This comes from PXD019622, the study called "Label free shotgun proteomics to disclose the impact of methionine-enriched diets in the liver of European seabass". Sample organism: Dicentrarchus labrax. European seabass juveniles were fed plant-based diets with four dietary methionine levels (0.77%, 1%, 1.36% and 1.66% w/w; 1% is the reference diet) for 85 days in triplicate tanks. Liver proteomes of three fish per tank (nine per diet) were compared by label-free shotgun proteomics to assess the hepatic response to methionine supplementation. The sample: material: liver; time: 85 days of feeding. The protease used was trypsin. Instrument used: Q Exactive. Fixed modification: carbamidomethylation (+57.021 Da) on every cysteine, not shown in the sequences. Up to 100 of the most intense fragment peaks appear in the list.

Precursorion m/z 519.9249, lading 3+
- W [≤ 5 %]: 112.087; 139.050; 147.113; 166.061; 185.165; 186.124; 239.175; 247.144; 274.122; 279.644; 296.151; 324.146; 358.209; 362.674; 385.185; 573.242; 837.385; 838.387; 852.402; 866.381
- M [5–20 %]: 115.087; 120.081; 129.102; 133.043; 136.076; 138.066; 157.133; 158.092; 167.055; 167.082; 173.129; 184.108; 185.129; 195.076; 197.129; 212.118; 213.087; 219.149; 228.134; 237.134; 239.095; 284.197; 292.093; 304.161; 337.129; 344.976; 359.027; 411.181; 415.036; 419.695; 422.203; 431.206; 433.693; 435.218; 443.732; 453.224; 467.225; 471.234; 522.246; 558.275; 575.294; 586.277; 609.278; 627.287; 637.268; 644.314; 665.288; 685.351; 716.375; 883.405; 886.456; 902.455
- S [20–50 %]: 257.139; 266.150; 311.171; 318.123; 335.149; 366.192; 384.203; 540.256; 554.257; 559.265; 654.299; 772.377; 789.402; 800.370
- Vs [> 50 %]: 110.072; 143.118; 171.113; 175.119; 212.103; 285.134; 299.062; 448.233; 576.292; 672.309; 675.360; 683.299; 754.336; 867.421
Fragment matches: immonium H = 110.07, immonium R-NH3 = 112.09, immonium F = 120.08, immonium C(cam) = 133.04, y1-NH3 = 158.09, y1 = 175.12, internal-NP-CO = 184.11, internal-NP = 212.10, internal-FV-CO = 219.15, internal-VQ = 228.13, internal-FV = 247.14, a2 = 257.14, internal-LC = 274.12, b2 = 285.13, internal-PNV = 311.17, y2-NH3 = 318.12, y2 = 335.15, b3-H2O = 366.19, b3 = 384.20, b7++ = 385.19, y3-NH3 = 431.21, b8-NH3++ = 433.69, y7-NH3++ = 435.22, y7++ = 443.73, y3 = 448.23, b4-H2O = 453.22, b4 = 471.23, b5-H2O = 540.26, y4-NH3 = 559.27, y4 = 576.29, a6 = 644.31, b6-H2O = 654.30, b6 = 672.31, y5 = 675.36, y6-NH3 = 772.38, y6 = 789.40, b8-NH3 = 866.38, b8 = 883.41, y7 = 886.46
Putative peptide: HFVSSNPNVQLCR (prob. 99%)
Modified residues: only the fixed ones | Calculated mass: 1556.7518 Da | Error: +0.7 ppm | Matched intensity: 54% | Cleavages seen: 10 of 12 | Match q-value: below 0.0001 | Order taken from the database: H1-F2, S5-N6
Probably co-isolated: AVLAESYER, 2+, precursor 519.27. Ions: b2 = 171.11, b3 = 284.20, y2 = 304.16, y3 = 467.23, y4 = 554.26, y5 = 683.30, y6 = 754.34, y7 = 867.42